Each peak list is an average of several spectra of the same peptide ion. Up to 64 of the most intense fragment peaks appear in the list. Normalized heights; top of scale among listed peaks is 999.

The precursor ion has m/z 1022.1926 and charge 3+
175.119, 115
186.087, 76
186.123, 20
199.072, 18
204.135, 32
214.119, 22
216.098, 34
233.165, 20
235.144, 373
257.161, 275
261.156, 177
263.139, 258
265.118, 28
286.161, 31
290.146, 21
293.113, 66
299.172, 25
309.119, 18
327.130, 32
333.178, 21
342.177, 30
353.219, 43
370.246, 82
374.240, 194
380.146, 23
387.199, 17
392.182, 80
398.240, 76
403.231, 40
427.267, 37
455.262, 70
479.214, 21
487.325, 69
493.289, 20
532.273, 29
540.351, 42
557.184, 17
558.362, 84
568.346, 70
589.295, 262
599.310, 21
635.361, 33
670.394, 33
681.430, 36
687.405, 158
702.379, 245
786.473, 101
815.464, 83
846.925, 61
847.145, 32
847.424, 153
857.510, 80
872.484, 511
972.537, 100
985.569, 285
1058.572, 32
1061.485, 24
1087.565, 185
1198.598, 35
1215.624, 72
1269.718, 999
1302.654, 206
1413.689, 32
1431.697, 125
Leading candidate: VAPSTQKYHM[+15.9949]EDVHRAGGVIGILGELDR
Match probability: 85%
Alternatives: other (15%)
Calculated mass: 3063.5560 Da
From protein: Dihydroxy-acid dehydratase (ilvD, P05791)
Protein's organism: Escherichia coli
Peak identities: y1 175.119 | y2 290.146 | y3 403.231 | y4 532.273 | y5 589.295 | y6 702.379 | y7 815.464 | y8 872.484 | y9 985.569 | y9++ 493.289 | y13 1269.718 | y13++ 635.361 | internal AGG 186.087 | internal GGV 214.119

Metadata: Source organism: Escherichia coli. Fragmentation mode: HCD.